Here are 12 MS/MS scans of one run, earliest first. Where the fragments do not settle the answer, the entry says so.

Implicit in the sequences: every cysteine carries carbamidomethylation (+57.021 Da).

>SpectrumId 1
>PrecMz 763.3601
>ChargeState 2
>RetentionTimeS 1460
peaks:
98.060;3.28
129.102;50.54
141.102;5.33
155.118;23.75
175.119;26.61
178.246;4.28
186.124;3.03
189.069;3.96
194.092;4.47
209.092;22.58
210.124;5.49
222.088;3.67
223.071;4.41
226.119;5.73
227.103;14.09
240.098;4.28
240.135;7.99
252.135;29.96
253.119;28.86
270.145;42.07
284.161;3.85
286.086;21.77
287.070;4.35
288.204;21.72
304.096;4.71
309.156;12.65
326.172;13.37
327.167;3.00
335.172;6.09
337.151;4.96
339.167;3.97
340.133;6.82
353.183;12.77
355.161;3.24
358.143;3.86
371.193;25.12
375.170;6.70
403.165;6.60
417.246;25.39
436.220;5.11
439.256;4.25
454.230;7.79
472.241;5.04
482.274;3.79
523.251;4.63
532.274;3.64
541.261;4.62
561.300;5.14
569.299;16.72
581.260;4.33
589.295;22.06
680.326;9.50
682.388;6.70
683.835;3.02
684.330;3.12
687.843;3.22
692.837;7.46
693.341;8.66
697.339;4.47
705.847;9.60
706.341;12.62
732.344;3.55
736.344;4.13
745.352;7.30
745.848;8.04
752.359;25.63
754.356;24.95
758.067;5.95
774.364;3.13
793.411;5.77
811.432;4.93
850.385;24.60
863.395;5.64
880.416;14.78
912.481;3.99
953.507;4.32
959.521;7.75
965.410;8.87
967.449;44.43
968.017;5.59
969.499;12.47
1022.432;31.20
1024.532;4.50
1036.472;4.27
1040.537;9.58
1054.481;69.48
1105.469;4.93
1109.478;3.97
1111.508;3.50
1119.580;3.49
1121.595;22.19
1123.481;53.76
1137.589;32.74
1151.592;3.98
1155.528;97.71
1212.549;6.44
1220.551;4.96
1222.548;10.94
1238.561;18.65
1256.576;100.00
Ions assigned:
| m/z | ion |
|---|---|
| 175.119 | y1 |
| 252.135 | b2-H2O |
| 253.119 | b2-NH3 |
| 270.145 | b2 |
| 288.204 | y2 |
| 353.183 | b3-H2O |
| 371.193 | b3 |
| 417.246 | y3 |
| 454.230 | b4-H2O |
| 472.241 | b4 |
| 532.274 | y4 |
| 541.261 | b5-H2O |
| 589.295 | y5 |
| 683.835 | y12-H2O++ |
| 684.330 | y12-NH3++ |
| 692.837 | y12++ |
| 693.341 | y12++ M+1 |
| 752.359 | y6 |
| 754.356 | parent-H2O++ |
| 774.364 | b7 |
| 863.395 | y7-NH3 |
| 880.416 | y7 |
| 967.449 | y8 |
| 1036.472 | y9-H2O |
| 1054.481 | y9 |
| 1109.478 | b10 |
| 1155.528 | y10 |
| 1238.561 | y11-H2O |
| 1256.576 | y11 |
Rank 1: [+26.0157]-DKTTSSQYGDELR
How sure: moderate, 80%
Other possibilities: none

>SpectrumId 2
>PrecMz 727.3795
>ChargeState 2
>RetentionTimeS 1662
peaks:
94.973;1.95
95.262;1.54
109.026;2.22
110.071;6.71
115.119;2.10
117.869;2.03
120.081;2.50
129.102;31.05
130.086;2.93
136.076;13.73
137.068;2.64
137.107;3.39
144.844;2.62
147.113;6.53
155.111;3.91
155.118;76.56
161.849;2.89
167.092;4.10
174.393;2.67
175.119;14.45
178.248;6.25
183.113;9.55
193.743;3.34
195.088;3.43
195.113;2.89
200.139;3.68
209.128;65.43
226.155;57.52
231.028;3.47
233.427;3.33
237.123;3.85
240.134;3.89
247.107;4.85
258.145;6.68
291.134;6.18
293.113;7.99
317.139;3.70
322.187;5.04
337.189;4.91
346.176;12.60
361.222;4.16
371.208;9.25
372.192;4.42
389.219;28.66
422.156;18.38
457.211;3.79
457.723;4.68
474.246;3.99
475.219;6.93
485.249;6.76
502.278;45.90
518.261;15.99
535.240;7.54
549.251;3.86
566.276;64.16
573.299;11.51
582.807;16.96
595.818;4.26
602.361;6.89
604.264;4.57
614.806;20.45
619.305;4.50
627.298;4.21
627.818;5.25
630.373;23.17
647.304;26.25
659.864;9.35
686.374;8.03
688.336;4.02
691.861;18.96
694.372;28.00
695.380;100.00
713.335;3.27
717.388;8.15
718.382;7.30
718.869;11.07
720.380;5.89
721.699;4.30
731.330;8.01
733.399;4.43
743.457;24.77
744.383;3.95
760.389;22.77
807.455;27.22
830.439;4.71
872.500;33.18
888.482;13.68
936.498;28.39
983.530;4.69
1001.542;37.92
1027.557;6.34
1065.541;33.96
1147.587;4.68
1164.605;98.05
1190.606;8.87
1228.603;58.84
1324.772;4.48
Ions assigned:
| m/z | ion |
|---|---|
| 120.081 | immonium F |
| 136.076 | immonium Y |
| 175.119 | y1 |
| 209.128 | b2-NH3 |
| 226.155 | b2 |
| 293.113 | int(YE) |
| 322.187 | y2 |
| 361.222 | a3 |
| 371.208 | b3-H2O |
| 372.192 | b3-NH3 |
| 389.219 | b3 |
| 422.156 | int(YEE) |
| 502.278 | y4-CH4SO |
| 518.261 | b4 |
| 535.240 | int(YEEL) |
| 549.251 | y4-NH3 |
| 566.276 | y4 |
| 582.807 | y9-CH4SO++ |
| 614.806 | y9++ |
| 619.305 | a5 |
| 630.373 | y5-CH4SO |
| 647.304 | b5 |
| 694.372 | y5 |
| 695.380 | parent-CH4SO++ |
| 718.869 | parent-NH3++ |
| 743.457 | y6-CH4SO |
| 760.389 | b6 |
| 807.455 | y6 |
| 872.500 | y7-CH4SO |
| 888.482 | b7 |
| 936.498 | y7 |
| 1001.542 | y8-CH4SO |
| 1065.541 | y8 |
| 1164.605 | y9-CH4SO |
| 1228.603 | y9 |
Rank 1: [+26.0157]-AKYEELKPM[+15.9949]FR
How sure: moderate, 70%
Other possibilities: none

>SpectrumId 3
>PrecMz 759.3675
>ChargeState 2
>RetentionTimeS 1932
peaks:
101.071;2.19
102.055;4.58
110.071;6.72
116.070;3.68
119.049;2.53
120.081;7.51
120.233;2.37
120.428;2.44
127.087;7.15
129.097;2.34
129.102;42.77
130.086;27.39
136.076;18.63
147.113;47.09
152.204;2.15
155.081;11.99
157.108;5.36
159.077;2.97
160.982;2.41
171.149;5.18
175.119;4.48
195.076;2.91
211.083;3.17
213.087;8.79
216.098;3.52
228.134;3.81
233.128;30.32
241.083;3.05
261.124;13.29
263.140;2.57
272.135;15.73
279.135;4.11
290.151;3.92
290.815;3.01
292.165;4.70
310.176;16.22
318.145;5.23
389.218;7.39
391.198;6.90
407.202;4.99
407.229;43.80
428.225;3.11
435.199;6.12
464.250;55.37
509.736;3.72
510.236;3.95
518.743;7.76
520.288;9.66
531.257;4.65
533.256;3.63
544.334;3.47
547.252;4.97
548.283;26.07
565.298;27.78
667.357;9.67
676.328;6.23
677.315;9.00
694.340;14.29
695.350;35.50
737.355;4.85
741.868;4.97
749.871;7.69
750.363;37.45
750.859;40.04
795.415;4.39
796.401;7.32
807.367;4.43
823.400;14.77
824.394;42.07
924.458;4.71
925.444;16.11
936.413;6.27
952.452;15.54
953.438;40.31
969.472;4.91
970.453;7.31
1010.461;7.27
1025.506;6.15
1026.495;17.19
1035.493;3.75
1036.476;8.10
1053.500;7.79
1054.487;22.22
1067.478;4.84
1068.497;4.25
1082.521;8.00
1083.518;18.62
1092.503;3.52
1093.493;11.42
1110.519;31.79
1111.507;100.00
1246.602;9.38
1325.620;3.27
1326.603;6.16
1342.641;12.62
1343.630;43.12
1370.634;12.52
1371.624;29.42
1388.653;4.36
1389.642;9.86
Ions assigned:
| m/z | ion |
|---|---|
| 102.055 | immonium E |
| 120.081 | immonium F |
| 127.087 | int(GP-CO) |
| 129.102 | y1-H2O |
| 130.086 | y1-NH3 |
| 136.076 | immonium Y |
| 147.113 | y1 |
| 155.081 | int(GP) |
| 159.077 | int(TG) |
| 233.128 | int(PY-CO) |
| 261.124 | int(PY) |
| 272.135 | b2 |
| 292.165 | y2-H2O |
| 310.176 | y2 |
| 318.145 | int(GPY) |
| 389.218 | y3-H2O |
| 407.202 | a3 |
| 407.229 | y3 |
| 435.199 | b3 |
| 464.250 | y4 |
| 518.743 | b8-H2O++ |
| 520.288 | a4 |
| 531.257 | b4-NH3 |
| 547.252 | b9-H2O++ |
| 548.283 | b4 |
| 565.298 | y5 |
| 667.357 | a5 |
| 676.328 | y6-H2O |
| 677.315 | y6-NH3 |
| 694.340 | y6 |
| 695.350 | b5 |
| 750.363 | parent-H2O++ |
| 750.859 | parent-NH3++ |
| 796.401 | a6 |
| 807.367 | b6-NH3 |
| 824.394 | b6 |
| 925.444 | a7 |
| 936.413 | b7-NH3 |
| 953.438 | b7 |
| 970.453 | y8 |
| 1026.495 | a8 |
| 1036.476 | b8-H2O |
| 1054.487 | b8 |
| 1083.518 | a9 |
| 1093.493 | b9-H2O |
| 1111.507 | b9 |
| 1246.602 | y10 |
| 1343.630 | a11 |
| 1371.624 | b11 |
Rank 1: RDYLFQ[+0.9840]ETGPYK
How sure: very strong, 99%
Other possibilities: none
Precursor mass error: +0.4 ppm

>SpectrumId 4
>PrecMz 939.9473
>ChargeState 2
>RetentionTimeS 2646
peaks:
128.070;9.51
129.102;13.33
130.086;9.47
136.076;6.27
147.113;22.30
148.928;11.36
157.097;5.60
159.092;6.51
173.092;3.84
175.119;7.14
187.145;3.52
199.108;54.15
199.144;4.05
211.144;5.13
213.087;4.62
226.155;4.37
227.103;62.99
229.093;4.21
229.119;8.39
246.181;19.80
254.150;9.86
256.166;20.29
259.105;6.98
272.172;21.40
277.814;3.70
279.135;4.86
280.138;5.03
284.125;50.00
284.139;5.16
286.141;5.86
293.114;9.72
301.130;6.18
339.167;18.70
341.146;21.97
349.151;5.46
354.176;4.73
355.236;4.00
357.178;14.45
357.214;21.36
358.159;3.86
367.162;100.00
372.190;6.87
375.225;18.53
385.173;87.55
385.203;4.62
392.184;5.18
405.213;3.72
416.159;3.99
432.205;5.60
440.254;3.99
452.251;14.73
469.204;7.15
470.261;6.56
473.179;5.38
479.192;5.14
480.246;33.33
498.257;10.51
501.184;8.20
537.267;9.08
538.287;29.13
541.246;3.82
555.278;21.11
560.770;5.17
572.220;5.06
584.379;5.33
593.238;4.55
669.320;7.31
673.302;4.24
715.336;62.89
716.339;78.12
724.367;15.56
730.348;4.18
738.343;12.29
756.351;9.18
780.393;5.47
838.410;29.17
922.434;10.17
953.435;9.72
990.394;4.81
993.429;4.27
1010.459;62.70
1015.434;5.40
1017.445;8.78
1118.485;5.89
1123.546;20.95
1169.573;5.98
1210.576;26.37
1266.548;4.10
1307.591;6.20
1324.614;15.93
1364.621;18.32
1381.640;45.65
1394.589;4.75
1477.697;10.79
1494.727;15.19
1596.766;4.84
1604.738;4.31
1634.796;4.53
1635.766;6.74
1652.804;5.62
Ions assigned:
| m/z | ion |
|---|---|
| 129.102 | y1-H2O |
| 130.086 | y1-NH3 |
| 136.076 | immonium Y |
| 147.113 | y1 |
| 159.092 | immonium W |
| 199.108 | a2 |
| 227.103 | b2 |
| 229.119 | int(EV) |
| 246.181 | y2 |
| 259.105 | int(GNS) |
| 284.125 | b3 |
| 286.141 | int(IGD) |
| 293.114 | int(YE) |
| 301.130 | int(NW) |
| 357.178 | a4 |
| 357.214 | y3-H2O |
| 367.162 | b4-H2O |
| 372.190 | int(LGNS) |
| 375.225 | y3 |
| 385.173 | b4 |
| 392.184 | int(YEV) |
| 416.159 | int(DNW) |
| 470.261 | a5 |
| 473.179 | int(GDNW) |
| 479.192 | int(WYE) |
| 480.246 | b5-H2O |
| 498.257 | b5 |
| 537.267 | b6-H2O |
| 538.287 | y4 |
| 555.278 | b6 |
| 593.238 | int(NWYE) |
| 669.320 | b7 |
| 724.367 | y5 |
| 738.343 | b8-H2O |
| 756.351 | b8 |
| 838.410 | y6 |
| 953.435 | y7 |
| 993.429 | y8-NH3 |
| 1010.459 | y8 |
| 1123.546 | y9 |
| 1210.576 | y10 |
| 1307.591 | y11-NH3 |
| 1324.614 | y11 |
| 1364.621 | y12-NH3 |
| 1381.640 | y12 |
| 1477.697 | y13-NH3 |
| 1494.727 | y13 |
| 1634.796 | y15-H2O |
| 1635.766 | y15-NH3 |
| 1652.804 | y15 |
Rank 1: [+26.0157]-AEGTLGNSIGDNWYEVK
How sure: strong, 85%
Other possibilities: none
Precursor mass error: +0.3 ppm

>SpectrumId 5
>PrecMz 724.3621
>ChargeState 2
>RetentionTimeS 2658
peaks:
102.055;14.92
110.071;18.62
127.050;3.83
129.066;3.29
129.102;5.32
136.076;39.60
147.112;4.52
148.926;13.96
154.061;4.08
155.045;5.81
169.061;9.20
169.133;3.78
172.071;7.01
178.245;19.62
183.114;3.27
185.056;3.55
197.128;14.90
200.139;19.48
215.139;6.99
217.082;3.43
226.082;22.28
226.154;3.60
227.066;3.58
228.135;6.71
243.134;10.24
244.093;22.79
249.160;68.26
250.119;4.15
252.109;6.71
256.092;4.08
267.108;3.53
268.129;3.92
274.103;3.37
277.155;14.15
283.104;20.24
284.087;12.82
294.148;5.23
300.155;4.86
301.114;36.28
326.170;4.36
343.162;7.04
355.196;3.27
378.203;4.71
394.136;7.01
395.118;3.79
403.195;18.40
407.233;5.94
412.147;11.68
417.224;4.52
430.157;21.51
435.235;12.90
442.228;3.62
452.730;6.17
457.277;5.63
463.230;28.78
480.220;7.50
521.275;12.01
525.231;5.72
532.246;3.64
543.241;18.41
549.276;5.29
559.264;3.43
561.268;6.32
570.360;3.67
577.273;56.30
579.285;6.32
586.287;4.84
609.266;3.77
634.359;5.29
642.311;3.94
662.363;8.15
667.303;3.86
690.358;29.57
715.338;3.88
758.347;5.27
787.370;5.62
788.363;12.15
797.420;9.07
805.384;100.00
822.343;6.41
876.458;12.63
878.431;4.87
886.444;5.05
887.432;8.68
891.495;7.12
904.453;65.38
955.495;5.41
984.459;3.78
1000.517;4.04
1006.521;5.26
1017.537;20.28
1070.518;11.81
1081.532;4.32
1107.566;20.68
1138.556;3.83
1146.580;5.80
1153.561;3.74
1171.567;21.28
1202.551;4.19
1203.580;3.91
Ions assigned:
| m/z | ion |
|---|---|
| 129.102 | y1-H2O |
| 136.076 | immonium Y |
| 147.112 | y1 |
| 249.160 | a2 |
| 256.092 | int(TN[+0.9840]G-H2O) |
| 274.103 | int(TN[+0.9840]G) |
| 277.155 | b2 |
| 294.148 | y2 |
| 378.203 | b3 |
| 407.233 | y3 |
| 457.277 | y4-CH4SO |
| 521.275 | y4 |
| 570.360 | y5-CH4SO |
| 586.287 | y10++ |
| 634.359 | y5 |
| 797.420 | y6 |
| 891.495 | y8-CH4SO |
| 955.495 | y8 |
| 1006.521 | y9-CH4SO |
| 1070.518 | y9 |
| 1107.566 | y10-CH4SO |
| 1153.561 | y10-H2O |
| 1171.567 | y10 |
Rank 1: YITN[+0.9840]GTYLNIM[+15.9949]K
How sure: strong, 90%
Other possibilities: none
Precursor mass error: +2.2 ppm

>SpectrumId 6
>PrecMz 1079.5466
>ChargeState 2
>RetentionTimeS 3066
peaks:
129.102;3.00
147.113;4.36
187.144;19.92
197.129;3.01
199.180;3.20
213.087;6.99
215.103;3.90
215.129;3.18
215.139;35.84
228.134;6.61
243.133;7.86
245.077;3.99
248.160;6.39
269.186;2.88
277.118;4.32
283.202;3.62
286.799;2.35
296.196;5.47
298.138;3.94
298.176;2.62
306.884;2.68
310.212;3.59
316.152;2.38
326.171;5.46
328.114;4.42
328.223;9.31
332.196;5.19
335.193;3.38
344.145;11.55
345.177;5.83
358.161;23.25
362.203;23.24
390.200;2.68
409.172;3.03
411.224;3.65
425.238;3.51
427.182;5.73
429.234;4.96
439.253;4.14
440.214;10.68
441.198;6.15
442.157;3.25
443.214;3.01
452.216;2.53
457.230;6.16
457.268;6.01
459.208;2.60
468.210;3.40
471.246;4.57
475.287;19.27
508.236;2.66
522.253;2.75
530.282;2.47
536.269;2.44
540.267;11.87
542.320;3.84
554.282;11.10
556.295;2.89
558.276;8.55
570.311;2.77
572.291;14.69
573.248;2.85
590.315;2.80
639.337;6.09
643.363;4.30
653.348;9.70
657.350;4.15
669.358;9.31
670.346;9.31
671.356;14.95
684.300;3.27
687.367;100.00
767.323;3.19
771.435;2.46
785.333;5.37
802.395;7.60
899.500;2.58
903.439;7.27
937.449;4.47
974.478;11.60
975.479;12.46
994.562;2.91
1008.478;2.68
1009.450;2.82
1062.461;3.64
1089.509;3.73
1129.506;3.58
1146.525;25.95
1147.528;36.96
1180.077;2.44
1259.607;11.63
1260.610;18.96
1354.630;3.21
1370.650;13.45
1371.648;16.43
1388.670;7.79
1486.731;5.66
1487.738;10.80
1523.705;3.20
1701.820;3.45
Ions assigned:
| m/z | ion |
|---|---|
| 129.102 | y1-H2O |
| 147.113 | y1 |
| 187.144 | a2 |
| 197.129 | b2-H2O |
| 213.087 | int(DP) |
| 215.103 | int(DV) |
| 215.139 | b2 |
| 228.134 | int(IN) |
| 243.133 | int(IE) |
| 245.077 | int(ED) |
| 248.160 | y2 |
| 310.212 | b3-H2O |
| 326.171 | int(PDI) |
| 328.114 | int(DPD) |
| 328.223 | b3 |
| 344.145 | int(EDV) |
| 345.177 | y3-NH3 |
| 358.161 | int(IED) |
| 362.203 | y3 |
| 439.253 | b4-H2O |
| 440.214 | int(PDIN) |
| 441.198 | int(DPDI) |
| 443.214 | int(EDVV) |
| 457.230 | int(IEDV) |
| 457.268 | b4 |
| 471.246 | int(LIED) |
| 475.287 | y4 |
| 554.282 | b5-H2O |
| 572.291 | b5 |
| 590.315 | y5 |
| 643.363 | a6 |
| 653.348 | b6-H2O |
| 669.358 | y6-H2O |
| 670.346 | y6-NH3 |
| 671.356 | b6 |
| 687.367 | y6 |
| 802.395 | y7 |
| 903.439 | y8 |
| 974.478 | y9 |
| 975.479 | y9 M+1 |
| 1089.509 | y10 |
| 1129.506 | y11-NH3 |
| 1146.525 | y11 |
| 1147.528 | y11 M+1 |
| 1259.607 | y12 |
| 1370.650 | y13-H2O |
| 1371.648 | y13-H2O M+1 |
| 1487.738 | y14 |
| 1701.820 | y16 |
Rank 1: TLIEDVVQ[+0.9840]LGDATDPDINTK
How sure: moderate, 65%
Other possibilities: TLIEDVVQLGDATDPDINTK as its M+1 isotope [very weak, 25%]
Either deamidation, or the instrument picked a heavier isotope.

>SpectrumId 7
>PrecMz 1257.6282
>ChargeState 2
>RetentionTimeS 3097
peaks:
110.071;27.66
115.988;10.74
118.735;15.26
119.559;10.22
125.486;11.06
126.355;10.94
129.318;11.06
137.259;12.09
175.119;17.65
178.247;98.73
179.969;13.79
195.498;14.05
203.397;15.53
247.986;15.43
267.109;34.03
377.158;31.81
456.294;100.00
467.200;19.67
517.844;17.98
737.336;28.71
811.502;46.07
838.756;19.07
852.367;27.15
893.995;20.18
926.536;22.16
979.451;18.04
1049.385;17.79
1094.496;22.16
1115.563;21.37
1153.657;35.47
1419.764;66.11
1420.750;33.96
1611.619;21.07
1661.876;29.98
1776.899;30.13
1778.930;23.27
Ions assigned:
| m/z | ion |
|---|---|
| 110.071 | immonium H |
| 175.119 | y1 |
| 267.109 | b2 |
| 377.158 | b3-H2O |
| 456.294 | y4 |
| 737.336 | b6 |
| 811.502 | y7 |
| 852.367 | b7 |
| 926.536 | y8 |
| 1094.496 | b9 |
| 1115.563 | y19-NH3++ |
| 1153.657 | y10 |
| 1419.764 | y12 |
| 1661.876 | y14 |
| 1776.899 | y15 |
Rank 1: HEQGWVDELHENLDELIPAIR as its M+1 isotope
How sure: strong, 90%
Other possibilities: none

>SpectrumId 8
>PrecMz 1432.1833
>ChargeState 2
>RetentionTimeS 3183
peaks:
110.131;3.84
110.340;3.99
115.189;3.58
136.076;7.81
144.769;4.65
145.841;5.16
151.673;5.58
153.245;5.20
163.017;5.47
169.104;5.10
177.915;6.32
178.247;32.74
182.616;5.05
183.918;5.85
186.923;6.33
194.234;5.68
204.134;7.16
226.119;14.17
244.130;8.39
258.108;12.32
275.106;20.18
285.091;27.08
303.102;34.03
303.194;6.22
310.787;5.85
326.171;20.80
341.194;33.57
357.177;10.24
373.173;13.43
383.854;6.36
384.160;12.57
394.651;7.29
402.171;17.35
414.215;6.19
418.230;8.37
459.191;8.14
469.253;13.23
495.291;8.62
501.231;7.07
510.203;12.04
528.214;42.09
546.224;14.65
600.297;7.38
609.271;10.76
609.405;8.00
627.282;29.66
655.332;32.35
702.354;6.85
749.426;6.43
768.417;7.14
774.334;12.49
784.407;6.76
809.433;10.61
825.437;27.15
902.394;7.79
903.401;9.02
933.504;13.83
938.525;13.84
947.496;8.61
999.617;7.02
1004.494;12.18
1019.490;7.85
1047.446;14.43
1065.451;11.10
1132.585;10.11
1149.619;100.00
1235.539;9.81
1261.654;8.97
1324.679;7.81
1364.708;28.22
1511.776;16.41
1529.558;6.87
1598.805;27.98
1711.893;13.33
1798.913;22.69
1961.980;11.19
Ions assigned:
| m/z | ion |
|---|---|
| 136.076 | immonium Y |
| 204.134 | y2 |
| 226.119 | int(QP) |
| 244.130 | int(VGS) |
| 258.108 | int(EQ) |
| 275.106 | a2 |
| 285.091 | b2-H2O |
| 303.102 | b2 |
| 341.194 | y3 |
| 357.177 | int(VEQ) |
| 373.173 | int(GSVE) |
| 384.160 | b3-H2O |
| 402.171 | b3 |
| 459.191 | b4 |
| 469.253 | y4 |
| 495.291 | int(PNLGI) |
| 528.214 | b5-H2O |
| 546.224 | b5 |
| 627.282 | b6-H2O |
| 655.332 | y5 |
| 768.417 | y6 |
| 774.334 | b7 |
| 825.437 | y7 |
| 902.394 | b8 |
| 938.525 | y8 |
| 1047.446 | b9-H2O |
| 1065.451 | b9 |
| 1132.585 | y10-NH3 |
| 1149.619 | y10 |
| 1364.708 | y12 |
| 1511.776 | y13 |
| 1598.805 | y14 |
| 1711.893 | y15 |
| 1798.913 | y16 |
| 1961.980 | y17 |
Rank 1: [+42.0106]-EMVGSVEQYSLSFSQPNLGIWQHGK
How sure: strong, 90%
Other possibilities: none
Precursor mass error: -4.4 ppm

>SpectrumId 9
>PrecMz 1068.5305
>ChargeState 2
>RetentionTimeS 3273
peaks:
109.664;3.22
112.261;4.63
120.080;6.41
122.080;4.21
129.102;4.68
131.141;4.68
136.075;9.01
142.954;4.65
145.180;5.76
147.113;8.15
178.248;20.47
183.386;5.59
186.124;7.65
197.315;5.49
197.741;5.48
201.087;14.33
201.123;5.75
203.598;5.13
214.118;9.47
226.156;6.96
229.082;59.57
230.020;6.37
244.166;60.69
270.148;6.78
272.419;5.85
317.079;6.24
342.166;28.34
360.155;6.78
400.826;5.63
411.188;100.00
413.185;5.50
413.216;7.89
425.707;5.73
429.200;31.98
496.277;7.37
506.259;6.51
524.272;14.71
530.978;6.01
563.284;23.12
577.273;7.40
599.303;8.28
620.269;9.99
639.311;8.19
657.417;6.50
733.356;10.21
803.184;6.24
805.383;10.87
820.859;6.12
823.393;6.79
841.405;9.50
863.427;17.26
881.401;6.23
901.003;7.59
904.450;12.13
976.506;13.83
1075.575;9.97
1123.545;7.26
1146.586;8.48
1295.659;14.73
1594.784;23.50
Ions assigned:
| m/z | ion |
|---|---|
| 120.080 | immonium F |
| 129.102 | y1-H2O |
| 136.075 | immonium Y |
| 147.113 | y1 |
| 186.124 | int(NV-CO) |
| 201.087 | a2 |
| 201.123 | int(LS) |
| 214.118 | int(NV) |
| 226.156 | y2-H2O |
| 229.082 | b2 |
| 244.166 | y2 |
| 342.166 | b3 |
| 360.155 | int(FDP) |
| 411.188 | b4-H2O |
| 429.200 | b4 |
| 506.259 | y4 |
| 524.272 | b5-H2O |
| 563.284 | y5 |
| 599.303 | b6 |
| 823.393 | b9-H2O |
| 841.405 | b9 |
| 863.427 | y8 |
| 881.401 | b10-NH3 |
| 976.506 | y9 |
| 1075.575 | y10 |
| 1295.659 | y12 |
| 1594.784 | y16 |
Rank 1: [+26.0157]-SDLSIGGNAGYVLSNVGFDPK
How sure: strong, 85%
Other possibilities: none
Precursor mass error: -3.3 ppm

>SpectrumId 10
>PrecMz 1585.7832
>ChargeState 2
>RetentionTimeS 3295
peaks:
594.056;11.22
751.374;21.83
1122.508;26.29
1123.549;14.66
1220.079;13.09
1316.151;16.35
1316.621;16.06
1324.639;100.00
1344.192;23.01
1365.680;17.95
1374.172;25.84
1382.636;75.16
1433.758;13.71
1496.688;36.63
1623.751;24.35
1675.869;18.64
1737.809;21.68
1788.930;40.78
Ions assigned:
| m/z | ion |
|---|---|
| 751.374 | y6 |
| 1122.508 | y10 |
| 1316.151 | y24-NH3++ |
| 1324.639 | y24++ |
| 1365.680 | y25-NH3++ |
| 1374.172 | y25++ |
| 1382.636 | y12 |
| 1433.758 | b13 |
| 1496.688 | y13 |
| 1737.809 | y15 |
| 1788.930 | b16 |
Rank 1: YFIVPLQGNATTQLQNPYAQGN[+0.9840]GWFVDK
How sure: strong, 85%
Other possibilities: none
Precursor mass error: +0.3 ppm

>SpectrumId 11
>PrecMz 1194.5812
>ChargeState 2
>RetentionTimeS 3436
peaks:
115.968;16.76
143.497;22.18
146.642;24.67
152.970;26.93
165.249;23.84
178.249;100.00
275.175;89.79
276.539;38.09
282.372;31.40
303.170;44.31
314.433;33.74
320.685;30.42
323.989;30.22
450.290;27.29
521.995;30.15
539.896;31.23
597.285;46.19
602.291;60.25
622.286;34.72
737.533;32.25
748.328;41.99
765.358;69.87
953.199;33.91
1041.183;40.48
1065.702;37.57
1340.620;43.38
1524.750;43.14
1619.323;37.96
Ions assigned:
| m/z | ion |
|---|---|
| 275.175 | a2 |
| 303.170 | b2 |
| 597.285 | y5 |
| 602.291 | b5 |
| 748.328 | b6-NH3 |
| 765.358 | b6 |
| 1340.620 | y12 |
| 1524.750 | y14 |
Rank 1: [+26.0157]-LYANNYVALDELEGTVAYTDK
How sure: very weak, 30%
Other possibilities: none

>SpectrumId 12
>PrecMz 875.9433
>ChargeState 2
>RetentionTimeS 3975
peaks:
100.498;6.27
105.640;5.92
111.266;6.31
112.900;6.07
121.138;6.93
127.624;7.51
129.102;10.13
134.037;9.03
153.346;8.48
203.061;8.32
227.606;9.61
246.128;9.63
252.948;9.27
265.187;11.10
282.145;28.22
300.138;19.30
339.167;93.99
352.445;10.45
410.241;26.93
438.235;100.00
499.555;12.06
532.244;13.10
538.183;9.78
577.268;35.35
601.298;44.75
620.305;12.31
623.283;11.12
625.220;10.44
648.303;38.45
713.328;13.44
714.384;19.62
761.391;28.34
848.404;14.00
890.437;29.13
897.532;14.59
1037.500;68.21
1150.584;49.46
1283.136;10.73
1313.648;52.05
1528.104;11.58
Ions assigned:
| m/z | ion |
|---|---|
| 282.145 | b3 |
| 339.167 | b4 |
| 410.241 | a5 |
| 438.235 | b5 |
| 577.268 | y5 |
| 601.298 | b6 |
| 648.303 | y6 |
| 714.384 | b7 |
| 761.391 | y7 |
| 890.437 | y8 |
| 1037.500 | y9 |
| 1150.584 | y10 |
| 1313.648 | y11 |
Rank 1: LD[-18.0106]AGVYLFELASSNNR
How sure: strong, 85%
Other possibilities: none
Precursor mass error: +2.0 ppm

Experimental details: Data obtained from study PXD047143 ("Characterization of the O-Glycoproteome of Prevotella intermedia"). Biological source: Prevotella intermedia ATCC 25611 = DSM 20706. Recorded for this sample: strain: ATCC 25611. The digest was prepared with trypsin. The instrument was Orbitrap Fusion Lumos.